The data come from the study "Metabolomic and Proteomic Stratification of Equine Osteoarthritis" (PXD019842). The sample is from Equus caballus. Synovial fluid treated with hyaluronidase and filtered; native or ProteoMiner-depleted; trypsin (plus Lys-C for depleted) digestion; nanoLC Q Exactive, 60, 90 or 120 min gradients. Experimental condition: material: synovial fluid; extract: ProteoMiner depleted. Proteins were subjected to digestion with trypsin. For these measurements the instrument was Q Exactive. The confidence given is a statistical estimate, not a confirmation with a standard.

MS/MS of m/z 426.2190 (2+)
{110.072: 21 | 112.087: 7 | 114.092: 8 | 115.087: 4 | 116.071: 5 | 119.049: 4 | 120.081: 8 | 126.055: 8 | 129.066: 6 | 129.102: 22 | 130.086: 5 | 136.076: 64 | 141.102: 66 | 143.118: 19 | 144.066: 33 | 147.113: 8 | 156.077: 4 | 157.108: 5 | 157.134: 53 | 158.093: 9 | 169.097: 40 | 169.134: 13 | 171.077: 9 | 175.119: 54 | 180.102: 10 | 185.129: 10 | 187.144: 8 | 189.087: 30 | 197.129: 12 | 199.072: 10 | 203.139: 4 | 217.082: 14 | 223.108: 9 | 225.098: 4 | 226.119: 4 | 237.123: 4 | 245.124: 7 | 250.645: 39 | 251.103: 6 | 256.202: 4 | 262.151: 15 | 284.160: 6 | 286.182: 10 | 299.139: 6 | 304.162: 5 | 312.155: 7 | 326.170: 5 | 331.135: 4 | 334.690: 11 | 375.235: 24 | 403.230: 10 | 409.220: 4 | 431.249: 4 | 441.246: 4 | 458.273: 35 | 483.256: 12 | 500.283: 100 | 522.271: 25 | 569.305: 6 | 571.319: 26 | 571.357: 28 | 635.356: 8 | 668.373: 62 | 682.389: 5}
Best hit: DTLM(ox)ISR (85%)
Modified residues: oxidation on M4
Calculated monoisotopic mass: 850.4219 Da
Precursor error: +1.9 ppm
Explained intensity: 26%
Bond coverage: 5 of 6
Order taken from the database: D1-T2
Interpreted peaks:
112.087: imm. R-NH3
157.108: y1-H2O
158.093: y1-NH3
175.119: y1
189.087: a2
199.072: b2-H2O
217.082: b2
245.124: y2-NH3
262.151: y2
312.155: b3-H2O
375.235: y3
458.273: y4-CH4SO
522.271: y4
571.357: y5-CH4SO
635.356: y5